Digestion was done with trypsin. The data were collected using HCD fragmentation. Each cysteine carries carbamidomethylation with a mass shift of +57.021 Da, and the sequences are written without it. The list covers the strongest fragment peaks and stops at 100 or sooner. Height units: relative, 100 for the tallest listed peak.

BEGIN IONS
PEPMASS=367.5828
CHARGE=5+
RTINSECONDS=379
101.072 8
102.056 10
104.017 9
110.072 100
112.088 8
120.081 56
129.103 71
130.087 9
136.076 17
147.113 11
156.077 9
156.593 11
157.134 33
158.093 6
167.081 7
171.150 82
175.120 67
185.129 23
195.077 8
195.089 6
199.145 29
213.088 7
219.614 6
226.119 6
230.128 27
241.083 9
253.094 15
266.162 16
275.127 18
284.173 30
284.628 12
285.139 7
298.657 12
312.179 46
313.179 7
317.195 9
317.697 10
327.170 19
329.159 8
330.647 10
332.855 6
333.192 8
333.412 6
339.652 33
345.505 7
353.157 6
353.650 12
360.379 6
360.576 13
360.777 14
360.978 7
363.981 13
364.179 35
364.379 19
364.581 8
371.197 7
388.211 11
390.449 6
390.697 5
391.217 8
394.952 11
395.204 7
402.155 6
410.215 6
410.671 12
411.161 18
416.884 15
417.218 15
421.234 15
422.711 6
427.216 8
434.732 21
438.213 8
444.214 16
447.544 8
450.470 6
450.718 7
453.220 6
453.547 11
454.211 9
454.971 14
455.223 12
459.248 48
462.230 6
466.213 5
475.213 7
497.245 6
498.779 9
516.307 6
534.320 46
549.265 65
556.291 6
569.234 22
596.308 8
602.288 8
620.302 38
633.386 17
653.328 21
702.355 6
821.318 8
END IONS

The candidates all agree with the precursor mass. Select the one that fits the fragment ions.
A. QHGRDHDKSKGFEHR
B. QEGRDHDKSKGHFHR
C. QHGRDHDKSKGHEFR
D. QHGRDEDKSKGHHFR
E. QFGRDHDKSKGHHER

It is B, QEGRDHDKSKGHFHR.

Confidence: 0.99
Annotation: 110.072 = Imm-H, 175.120 = y1, 120.081 = Imm-F, 459.248 = y3, 312.179 = y2, 364.179 = precursor-NH3(5+), 230.128 = y3(2+), 569.234 = b5-NH3, 653.328 = y5, 434.732 = y7(2+), 364.379 = precursor-NH3(5+) isotope, 327.170 = y5(2+), 411.161 = b7-NH3(2+), 417.218 = y10(3+) isotope, 416.884 = y10(3+), 253.094 = internal DH, 363.981 = precursor-H2O(5+), 410.671 = b7-H2O(2+), 455.223 = y11(3+), 284.628 = b5-H2O(2+), 298.657 = y4(2+), 353.650 = b6-NH3(2+), 156.593 = y2(2+), 102.056 = Imm-E, 241.083 = b2-NH3, 498.779 = y8(2+), 101.072 = a1, 112.088 = Imm-R-NH3, 821.318 = b7-NH3, 329.159 = internal GRD, 391.217 = y6(2+), 596.308 = y4, 364.581 = precursor-NH3(5+) 2nd isotope, 371.197 = y9(3+), 475.213 = b8-NH3(2+), 556.291 = y9(2+), 353.157 = b6-H2O(2+), 410.215 = internal SKGH, 195.089 = internal GH, 332.855 = y8(3+), 453.220 = b4-H2O, 158.093 = y1-NH3